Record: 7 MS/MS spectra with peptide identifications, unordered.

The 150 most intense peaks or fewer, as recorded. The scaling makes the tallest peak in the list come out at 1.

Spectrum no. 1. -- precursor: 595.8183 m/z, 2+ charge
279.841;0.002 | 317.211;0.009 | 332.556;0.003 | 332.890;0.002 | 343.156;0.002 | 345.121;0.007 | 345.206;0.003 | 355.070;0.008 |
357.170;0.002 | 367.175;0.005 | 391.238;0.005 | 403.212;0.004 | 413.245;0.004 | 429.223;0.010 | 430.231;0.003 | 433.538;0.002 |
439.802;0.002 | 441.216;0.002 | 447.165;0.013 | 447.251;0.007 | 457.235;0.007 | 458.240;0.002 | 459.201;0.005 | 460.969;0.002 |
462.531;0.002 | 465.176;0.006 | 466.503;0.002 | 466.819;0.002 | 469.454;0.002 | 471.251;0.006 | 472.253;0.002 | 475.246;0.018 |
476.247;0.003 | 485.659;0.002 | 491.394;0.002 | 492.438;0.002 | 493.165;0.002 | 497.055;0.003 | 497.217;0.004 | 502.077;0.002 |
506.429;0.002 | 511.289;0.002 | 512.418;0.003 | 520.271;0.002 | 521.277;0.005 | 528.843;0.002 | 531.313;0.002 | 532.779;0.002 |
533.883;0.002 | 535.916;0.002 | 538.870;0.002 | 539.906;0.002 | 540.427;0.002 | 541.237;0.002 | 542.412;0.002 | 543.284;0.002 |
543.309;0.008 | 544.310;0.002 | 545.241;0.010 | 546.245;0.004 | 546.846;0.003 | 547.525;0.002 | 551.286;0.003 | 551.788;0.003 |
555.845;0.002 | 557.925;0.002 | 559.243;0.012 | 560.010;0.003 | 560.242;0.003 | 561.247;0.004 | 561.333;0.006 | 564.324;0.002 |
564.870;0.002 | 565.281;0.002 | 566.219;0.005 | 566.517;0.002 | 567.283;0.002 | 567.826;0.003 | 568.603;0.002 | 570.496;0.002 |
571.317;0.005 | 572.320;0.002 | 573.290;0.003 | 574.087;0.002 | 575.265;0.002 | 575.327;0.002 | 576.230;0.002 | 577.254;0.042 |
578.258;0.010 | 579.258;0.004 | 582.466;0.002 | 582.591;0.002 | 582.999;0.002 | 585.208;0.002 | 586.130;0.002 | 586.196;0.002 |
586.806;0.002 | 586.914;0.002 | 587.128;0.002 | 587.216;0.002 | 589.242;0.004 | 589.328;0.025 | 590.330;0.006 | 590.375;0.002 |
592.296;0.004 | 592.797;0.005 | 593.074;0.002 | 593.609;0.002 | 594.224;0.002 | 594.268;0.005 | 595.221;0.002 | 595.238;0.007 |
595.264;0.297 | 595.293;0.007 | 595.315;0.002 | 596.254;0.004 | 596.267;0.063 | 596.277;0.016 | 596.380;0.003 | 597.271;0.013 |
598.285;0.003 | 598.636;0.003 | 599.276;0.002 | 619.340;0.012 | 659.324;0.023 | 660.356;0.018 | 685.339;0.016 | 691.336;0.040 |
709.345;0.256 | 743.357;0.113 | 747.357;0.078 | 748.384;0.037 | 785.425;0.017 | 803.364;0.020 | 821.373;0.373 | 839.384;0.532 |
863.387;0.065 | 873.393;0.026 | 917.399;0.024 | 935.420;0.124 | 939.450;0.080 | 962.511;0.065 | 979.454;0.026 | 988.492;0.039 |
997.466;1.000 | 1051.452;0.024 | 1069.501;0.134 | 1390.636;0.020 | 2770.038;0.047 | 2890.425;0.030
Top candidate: DITIEVTNSAK (confidence 90%)
Modifications: none
Elemental formula: C50H87N13O20
Bonds covered: 4 of 10
Organism: Clostridioides difficile
Residues the ladder does not order: D1-I2, T3-I4, T7-K11
Peaks accounted for:
  520.27 y5
  619.34 y6
  748.38 y7
  962.51 y9
  586.81 parent-H2O(2+)

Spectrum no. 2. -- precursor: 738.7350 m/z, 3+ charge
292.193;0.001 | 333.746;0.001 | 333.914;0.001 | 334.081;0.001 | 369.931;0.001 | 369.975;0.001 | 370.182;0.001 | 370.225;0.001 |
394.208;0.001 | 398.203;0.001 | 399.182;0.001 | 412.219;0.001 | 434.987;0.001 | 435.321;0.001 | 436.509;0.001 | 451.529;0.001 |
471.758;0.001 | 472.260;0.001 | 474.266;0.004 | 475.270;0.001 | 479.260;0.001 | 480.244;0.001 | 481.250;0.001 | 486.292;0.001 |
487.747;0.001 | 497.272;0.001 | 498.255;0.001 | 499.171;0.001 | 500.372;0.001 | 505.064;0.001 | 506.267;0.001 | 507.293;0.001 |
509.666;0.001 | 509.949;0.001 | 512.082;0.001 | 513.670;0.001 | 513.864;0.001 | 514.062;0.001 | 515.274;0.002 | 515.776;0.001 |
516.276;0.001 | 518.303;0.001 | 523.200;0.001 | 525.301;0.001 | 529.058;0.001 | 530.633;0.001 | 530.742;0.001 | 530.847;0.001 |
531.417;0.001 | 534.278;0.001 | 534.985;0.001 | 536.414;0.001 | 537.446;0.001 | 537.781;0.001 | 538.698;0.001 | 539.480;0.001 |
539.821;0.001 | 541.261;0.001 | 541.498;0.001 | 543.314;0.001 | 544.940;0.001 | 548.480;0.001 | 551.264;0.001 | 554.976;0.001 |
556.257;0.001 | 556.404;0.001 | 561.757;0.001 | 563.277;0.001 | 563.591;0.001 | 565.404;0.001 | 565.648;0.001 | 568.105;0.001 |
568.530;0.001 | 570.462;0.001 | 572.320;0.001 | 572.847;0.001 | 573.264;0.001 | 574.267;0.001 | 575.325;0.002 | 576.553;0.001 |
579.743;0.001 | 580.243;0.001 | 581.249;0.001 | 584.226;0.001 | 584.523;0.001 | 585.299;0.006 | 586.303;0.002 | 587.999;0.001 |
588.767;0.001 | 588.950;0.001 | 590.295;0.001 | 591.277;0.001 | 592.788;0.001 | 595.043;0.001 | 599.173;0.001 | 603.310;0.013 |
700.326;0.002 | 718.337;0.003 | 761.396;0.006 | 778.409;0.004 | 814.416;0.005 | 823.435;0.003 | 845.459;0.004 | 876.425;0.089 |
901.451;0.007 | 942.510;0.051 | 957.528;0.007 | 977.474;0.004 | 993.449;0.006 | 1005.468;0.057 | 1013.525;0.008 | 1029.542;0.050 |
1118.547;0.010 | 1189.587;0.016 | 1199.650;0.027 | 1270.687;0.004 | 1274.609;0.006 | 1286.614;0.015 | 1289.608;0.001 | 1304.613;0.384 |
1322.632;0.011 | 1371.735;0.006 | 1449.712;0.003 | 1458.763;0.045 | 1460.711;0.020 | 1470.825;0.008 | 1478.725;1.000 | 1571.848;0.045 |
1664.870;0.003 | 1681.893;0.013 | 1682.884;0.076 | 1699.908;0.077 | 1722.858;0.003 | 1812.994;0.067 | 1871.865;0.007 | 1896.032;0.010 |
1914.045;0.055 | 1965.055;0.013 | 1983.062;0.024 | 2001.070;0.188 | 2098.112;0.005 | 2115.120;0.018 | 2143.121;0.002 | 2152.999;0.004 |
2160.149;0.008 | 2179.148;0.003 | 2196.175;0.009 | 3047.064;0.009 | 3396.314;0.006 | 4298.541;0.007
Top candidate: VNSTIQISTAGISPGGGVGNTRK (confidence 90%)
Modifications: none
Elemental formula: C92H160N30O33
Bonds covered: 15 of 22
Organism: Clostridioides difficile
Residues the ladder does not order: G11-I12, G15-V18, N20-K23
Peaks accounted for:
  518.30 y4
  575.33 y5
  845.46 y9
  942.51 y10
  471.76 y10(2+)
  1029.54 y11
  1199.65 y13
  1270.69 y14
  1371.74 y15
  1458.76 y16
  1571.85 y17
  1699.91 y18
  1812.99 y19
  1914.05 y20
  957.53 y20(2+)
  2001.07 y21
  2115.12 y22
  506.27 y11-H2O(2+)
  1681.89 y18-H2O
  1682.88 y18-NH3
  1896.03 y20-H2O
  1983.06 y21-H2O
  497.27 b5-H2O
  498.26 b5-NH3
  472.26 y10(2+) 13C

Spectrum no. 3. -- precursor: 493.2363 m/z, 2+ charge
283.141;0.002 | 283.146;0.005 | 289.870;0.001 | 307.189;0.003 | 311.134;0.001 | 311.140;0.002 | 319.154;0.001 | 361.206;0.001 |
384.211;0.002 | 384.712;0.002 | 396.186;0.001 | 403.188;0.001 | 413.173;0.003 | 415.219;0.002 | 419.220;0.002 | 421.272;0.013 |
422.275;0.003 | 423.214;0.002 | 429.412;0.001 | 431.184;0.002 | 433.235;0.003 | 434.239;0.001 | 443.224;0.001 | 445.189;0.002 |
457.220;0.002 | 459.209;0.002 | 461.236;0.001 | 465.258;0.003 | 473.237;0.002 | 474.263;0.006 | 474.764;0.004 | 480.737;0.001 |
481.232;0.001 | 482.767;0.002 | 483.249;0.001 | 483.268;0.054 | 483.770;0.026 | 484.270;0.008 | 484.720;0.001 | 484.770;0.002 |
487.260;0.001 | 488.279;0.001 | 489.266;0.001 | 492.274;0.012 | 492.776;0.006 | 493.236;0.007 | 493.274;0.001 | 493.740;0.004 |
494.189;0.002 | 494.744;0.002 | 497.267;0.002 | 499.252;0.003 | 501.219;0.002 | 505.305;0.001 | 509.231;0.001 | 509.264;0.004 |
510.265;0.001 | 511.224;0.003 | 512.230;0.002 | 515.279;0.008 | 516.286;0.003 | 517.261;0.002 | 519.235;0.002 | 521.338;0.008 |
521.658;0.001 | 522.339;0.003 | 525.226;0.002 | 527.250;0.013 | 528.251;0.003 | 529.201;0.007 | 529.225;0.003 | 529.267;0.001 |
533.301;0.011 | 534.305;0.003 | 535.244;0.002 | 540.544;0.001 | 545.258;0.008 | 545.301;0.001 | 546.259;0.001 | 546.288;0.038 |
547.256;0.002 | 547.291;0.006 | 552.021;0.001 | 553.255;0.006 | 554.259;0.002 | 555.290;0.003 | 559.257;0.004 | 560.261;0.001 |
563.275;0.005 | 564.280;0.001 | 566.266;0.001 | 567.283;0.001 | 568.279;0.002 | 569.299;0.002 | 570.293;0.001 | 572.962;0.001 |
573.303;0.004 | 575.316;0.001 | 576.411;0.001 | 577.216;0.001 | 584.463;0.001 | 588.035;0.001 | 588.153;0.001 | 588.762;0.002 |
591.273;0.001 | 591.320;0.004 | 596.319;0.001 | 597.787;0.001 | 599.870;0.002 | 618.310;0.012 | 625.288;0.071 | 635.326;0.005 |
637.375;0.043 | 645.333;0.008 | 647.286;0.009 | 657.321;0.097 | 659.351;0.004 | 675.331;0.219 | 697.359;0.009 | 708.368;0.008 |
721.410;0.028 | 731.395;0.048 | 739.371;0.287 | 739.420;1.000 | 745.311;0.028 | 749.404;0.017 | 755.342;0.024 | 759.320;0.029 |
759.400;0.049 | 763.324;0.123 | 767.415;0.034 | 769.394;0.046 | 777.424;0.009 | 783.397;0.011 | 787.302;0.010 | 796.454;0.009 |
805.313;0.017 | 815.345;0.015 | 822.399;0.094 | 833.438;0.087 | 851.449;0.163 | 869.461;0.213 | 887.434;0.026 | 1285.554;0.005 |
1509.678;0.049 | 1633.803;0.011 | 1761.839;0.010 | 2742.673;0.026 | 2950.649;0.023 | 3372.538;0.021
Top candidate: YFEGNLDK (confidence 90%)
Modifications: none
Elemental formula: C45H64N10O15
Bonds covered: 4 of 7
Organism: Clostridioides difficile
Residues the ladder does not order: N5-K8
Peaks accounted for:
  489.27 y4
  546.29 y5
  675.33 y6
  822.40 y7
  311.14 b2
  529.27 y5-NH3
  657.32 y6-H2O
  403.19 y7-NH3(2+)
  283.15 a2
  484.72 parent-NH3(2+)
  493.24 parent(2+)
  493.74 parent(2+) 13C
  547.29 y5 13C

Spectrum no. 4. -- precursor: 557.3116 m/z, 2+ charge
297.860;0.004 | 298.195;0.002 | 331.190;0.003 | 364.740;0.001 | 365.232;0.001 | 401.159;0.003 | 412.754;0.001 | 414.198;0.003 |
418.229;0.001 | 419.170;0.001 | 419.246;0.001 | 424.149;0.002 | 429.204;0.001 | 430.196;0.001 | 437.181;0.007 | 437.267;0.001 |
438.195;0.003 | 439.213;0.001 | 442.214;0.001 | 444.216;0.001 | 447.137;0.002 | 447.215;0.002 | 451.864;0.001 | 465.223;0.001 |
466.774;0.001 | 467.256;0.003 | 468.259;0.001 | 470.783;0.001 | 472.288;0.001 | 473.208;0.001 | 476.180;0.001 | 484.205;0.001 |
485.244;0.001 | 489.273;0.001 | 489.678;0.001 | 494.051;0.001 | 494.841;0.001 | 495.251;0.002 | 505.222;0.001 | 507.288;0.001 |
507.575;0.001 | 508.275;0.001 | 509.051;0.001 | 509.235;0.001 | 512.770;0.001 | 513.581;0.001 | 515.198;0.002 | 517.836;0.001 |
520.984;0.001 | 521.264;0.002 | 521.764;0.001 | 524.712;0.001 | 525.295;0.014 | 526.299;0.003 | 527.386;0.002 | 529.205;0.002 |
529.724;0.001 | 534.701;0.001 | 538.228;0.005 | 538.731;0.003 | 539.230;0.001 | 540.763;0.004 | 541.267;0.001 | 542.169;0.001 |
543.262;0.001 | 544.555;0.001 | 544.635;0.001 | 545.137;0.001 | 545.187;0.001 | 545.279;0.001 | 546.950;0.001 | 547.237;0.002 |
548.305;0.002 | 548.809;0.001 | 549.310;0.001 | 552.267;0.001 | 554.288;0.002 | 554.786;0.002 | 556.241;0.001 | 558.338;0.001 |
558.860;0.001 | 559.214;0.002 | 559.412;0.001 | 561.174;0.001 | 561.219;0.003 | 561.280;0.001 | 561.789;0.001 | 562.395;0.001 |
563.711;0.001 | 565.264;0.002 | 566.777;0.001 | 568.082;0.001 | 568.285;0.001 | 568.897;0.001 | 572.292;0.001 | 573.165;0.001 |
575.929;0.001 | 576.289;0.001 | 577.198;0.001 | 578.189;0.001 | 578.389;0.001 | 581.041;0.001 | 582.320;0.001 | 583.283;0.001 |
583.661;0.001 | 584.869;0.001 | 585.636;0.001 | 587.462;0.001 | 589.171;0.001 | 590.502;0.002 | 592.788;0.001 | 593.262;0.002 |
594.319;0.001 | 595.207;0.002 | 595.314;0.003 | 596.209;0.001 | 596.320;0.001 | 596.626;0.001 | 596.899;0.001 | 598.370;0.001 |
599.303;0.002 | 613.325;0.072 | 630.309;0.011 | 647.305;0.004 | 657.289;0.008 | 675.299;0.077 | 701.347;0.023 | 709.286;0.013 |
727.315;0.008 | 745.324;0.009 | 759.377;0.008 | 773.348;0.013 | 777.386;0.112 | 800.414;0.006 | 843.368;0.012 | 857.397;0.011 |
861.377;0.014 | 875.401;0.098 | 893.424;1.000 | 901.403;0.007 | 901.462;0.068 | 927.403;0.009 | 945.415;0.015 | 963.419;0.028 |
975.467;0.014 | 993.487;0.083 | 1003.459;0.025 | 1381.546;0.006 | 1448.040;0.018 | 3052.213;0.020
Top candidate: IVTVAPDGVDK (confidence 90%)
Modifications: none
Elemental formula: C49H84N12O17
Bonds covered: 5 of 10
Organism: Clostridioides difficile
Residues the ladder does not order: I1-V2, P6-D7, G8-K11
Peaks accounted for:
  418.23 y4
  630.31 y6
  701.35 y7
  800.41 y8
  901.46 y9
  548.31 parent-H2O(2+)
  548.81 parent-H2O(2+) 13C
  549.31 parent-H2O(2+) 13C2

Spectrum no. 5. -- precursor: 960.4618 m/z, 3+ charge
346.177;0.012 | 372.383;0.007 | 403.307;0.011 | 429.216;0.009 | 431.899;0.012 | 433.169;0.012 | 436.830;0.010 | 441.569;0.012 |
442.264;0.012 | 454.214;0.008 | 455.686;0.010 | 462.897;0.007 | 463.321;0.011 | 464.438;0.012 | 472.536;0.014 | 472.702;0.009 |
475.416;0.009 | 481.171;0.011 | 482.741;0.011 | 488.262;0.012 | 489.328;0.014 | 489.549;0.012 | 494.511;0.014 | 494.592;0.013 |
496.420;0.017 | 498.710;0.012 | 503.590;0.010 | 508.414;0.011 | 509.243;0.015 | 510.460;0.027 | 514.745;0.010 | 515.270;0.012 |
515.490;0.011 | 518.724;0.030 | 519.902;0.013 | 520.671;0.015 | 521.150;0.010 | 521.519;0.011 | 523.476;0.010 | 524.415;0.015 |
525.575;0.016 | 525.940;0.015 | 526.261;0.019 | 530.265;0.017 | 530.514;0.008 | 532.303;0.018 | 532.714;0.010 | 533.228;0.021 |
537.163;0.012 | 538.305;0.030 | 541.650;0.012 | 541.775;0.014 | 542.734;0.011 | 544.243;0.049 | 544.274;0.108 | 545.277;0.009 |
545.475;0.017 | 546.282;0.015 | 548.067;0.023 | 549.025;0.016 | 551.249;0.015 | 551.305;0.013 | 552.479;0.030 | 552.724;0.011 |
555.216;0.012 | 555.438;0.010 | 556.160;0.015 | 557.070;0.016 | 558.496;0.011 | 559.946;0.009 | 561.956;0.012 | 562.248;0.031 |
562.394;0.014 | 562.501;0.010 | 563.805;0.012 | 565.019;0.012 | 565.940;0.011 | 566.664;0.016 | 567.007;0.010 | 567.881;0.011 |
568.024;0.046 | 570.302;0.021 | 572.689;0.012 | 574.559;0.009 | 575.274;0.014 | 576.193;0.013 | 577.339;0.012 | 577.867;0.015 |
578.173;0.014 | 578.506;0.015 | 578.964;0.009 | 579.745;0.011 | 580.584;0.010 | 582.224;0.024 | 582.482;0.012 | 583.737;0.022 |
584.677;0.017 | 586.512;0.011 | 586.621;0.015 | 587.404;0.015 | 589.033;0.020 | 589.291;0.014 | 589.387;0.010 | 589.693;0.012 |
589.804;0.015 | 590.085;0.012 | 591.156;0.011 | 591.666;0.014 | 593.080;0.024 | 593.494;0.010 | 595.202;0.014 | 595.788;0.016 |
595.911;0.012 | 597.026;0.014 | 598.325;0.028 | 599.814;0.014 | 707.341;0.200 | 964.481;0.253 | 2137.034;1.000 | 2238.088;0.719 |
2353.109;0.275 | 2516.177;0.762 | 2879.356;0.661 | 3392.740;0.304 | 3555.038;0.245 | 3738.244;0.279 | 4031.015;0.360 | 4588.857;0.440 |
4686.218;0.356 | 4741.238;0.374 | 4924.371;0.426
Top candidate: YSIYDTPESINNQFKDKEYPGNEK (confidence 90%)
Modifications: none
Elemental formula: C128H187N31O45
Bonds covered: 7 of 23
Organism: Clostridioides difficile
Residues the ladder does not order: Y1-I3, P7-D16, K17-E18, P20-K24
Peaks accounted for:
  544.27 y5
  707.34 y6
  964.48 y8
  482.74 y8(2+)
  2137.03 y18
  2238.09 y19
  2353.11 y20
  2516.18 y21
  429.22 y4-H2O
  526.26 y5-H2O
  595.79 y10-NH3(2+)
  346.18 b3-H2O
  509.24 b4-H2O
  2879.36 parent
  545.28 y5 13C

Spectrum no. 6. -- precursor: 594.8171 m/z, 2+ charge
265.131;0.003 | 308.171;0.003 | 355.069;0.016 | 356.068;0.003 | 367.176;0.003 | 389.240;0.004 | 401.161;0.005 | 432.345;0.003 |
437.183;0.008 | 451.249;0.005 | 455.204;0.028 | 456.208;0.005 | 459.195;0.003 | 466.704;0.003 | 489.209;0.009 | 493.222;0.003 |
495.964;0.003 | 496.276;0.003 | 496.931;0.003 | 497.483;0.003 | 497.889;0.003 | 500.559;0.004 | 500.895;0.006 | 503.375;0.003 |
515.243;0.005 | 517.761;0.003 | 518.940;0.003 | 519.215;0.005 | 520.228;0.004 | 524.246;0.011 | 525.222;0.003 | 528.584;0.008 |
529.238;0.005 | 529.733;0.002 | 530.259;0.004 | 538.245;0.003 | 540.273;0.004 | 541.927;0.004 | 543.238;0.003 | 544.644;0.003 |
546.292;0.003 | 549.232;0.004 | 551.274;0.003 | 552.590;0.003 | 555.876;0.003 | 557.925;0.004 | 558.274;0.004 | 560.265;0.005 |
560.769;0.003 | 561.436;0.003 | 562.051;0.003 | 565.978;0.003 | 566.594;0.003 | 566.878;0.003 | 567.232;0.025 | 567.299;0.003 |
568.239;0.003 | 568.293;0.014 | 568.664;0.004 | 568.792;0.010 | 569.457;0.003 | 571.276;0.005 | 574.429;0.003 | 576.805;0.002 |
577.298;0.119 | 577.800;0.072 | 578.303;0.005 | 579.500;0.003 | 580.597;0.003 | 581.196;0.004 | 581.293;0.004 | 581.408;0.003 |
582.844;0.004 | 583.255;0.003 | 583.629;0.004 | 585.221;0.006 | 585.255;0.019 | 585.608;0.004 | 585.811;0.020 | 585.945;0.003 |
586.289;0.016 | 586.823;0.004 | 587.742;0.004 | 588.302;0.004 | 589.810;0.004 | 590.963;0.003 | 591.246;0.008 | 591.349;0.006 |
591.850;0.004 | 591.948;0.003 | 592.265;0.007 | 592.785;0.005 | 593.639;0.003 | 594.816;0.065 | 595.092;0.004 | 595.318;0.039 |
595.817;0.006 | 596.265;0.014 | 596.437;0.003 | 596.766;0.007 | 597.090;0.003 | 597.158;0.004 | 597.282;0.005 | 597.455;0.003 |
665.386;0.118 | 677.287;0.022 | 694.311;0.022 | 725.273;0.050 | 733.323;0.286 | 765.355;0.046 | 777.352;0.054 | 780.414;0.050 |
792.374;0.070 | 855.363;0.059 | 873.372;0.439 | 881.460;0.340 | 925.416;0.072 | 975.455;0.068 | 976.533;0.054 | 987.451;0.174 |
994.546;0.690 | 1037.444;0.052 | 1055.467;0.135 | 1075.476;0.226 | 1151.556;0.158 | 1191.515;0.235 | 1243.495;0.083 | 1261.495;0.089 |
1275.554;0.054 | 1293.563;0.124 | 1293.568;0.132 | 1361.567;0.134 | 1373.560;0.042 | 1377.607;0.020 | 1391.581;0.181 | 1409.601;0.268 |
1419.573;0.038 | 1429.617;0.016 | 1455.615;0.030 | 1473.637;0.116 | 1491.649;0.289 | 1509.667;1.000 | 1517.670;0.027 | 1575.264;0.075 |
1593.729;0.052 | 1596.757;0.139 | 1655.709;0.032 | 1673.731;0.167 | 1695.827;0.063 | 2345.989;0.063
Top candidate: GHLTDYIIEK (confidence 90%)
Modifications: none
Elemental formula: C54H85N13O17
Bonds covered: 5 of 9
Organism: Clostridioides difficile
Residues the ladder does not order: G1-H2, Y6-I7, I8-K10
Peaks accounted for:
  389.24 y3
  665.39 y5
  780.41 y6
  881.46 y7
  994.55 y8
  308.17 b3
  524.25 b5
  976.53 y8-H2O
  585.81 parent-H2O(2+)
  594.82 parent(2+)
  595.32 parent(2+) 13C
  595.82 parent(2+) 13C2

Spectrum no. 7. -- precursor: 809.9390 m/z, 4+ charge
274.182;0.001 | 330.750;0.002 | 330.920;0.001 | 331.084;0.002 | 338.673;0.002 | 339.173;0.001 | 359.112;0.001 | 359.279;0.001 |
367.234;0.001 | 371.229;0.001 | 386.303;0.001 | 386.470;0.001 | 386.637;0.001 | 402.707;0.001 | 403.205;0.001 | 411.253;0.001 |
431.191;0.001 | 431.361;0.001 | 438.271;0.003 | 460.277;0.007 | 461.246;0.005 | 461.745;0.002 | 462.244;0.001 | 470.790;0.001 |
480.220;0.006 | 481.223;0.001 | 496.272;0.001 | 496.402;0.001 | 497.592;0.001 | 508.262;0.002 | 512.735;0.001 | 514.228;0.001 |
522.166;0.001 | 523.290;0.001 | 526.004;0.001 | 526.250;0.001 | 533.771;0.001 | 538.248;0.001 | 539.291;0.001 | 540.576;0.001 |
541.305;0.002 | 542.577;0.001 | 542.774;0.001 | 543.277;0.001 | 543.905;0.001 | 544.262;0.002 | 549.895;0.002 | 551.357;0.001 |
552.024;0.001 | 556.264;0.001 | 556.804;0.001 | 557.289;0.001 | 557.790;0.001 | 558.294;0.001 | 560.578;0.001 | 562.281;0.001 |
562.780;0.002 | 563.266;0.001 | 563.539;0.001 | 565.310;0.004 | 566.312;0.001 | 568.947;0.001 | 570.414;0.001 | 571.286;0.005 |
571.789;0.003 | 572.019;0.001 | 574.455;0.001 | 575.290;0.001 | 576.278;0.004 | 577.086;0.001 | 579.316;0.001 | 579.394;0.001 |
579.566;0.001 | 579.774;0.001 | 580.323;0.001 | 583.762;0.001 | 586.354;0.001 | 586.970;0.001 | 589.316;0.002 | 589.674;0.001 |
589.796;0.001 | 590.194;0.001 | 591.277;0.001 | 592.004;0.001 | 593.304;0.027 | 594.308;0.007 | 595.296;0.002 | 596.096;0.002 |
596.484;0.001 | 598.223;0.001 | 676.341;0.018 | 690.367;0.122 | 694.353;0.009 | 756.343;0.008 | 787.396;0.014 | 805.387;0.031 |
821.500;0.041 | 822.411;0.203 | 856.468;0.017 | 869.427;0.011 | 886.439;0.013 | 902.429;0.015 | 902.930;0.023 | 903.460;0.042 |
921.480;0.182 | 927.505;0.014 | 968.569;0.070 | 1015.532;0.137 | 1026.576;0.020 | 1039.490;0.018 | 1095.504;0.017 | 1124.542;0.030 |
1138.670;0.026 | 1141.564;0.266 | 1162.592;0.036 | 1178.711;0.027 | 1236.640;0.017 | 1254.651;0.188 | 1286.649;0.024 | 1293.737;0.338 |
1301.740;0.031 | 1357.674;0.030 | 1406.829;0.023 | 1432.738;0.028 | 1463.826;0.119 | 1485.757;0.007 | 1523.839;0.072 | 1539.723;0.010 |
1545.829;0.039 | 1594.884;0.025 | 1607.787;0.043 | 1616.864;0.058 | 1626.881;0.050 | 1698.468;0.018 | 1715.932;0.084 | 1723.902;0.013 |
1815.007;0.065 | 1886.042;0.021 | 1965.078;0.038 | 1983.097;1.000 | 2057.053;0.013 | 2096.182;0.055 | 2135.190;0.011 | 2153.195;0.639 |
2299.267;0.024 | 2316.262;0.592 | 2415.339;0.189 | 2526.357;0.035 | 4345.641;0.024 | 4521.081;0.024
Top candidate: HVENITQVYGLPAVVAINRFPLDTEAELK (confidence 99%)
Modifications: none
Elemental formula: C147H234N38O44
Bonds covered: 20 of 28
Organism: Clostridioides difficile
Residues the ladder does not order: H1-N4, N18-R19, P21-L22, A26-K29
Peaks accounted for:
  460.28 y4
  589.32 y5
  690.37 y6
  805.39 y7
  403.21 y7(2+)
  1015.53 y9
  1162.59 y10
  1432.74 y12
  1545.83 y13
  1616.86 y14
  1715.93 y15
  1815.01 y16
  1886.04 y17
  1983.10 y18
  2096.18 y19
  2153.20 y20
  2316.26 y21
  2415.34 y22
  480.22 b4
  593.30 b5
  694.35 b6
  822.41 b7
  921.48 b8
  461.25 b8(2+)
  542.77 b9(2+)
  1141.56 b10
  571.29 b10(2+)
  1254.65 b11
  371.23 y3-H2O
  1965.08 y18-H2O
  2135.19 y20-H2O
  2526.36 y23-NH3
  575.29 b5-H2O
  576.28 b5-NH3
  338.67 b6-H2O(2+)
  402.71 b7-H2O(2+)
  903.46 b8-H2O
  533.77 b9-H2O(2+)
  1124.54 b10-NH3
  562.28 b10-H2O(2+)
  562.78 b10-NH3(2+)
  1236.64 b11-H2O
  565.31 a5
  367.23 internal PAVV
  438.27 internal PAVVA
  551.36 internal PAVVAI
  556.26 internal PLDTE
  339.17 b6-H2O(2+) 13C
  461.75 b8(2+) 13C
  462.24 b8(2+) 13C2
  481.22 b4 13C
  566.31 a5 13C
  571.79 b10(2+) 13C
  594.31 b5 13C

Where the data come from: Derived from Clostridioides difficile 630. The study compares the proteomes of Peptoclostridium difficile vegetative cells and spores. 15N-labelled vegetative cells are mixed with unlabelled spores for relative quantification of proteins shared or specific to each cell form. Experimental condition: strain: 630; method: 15N metabolic labelling; ZIC-HILIC fractionation; nanoLC FT-ICR MS/MS. The proteins were cleaved with trypsin.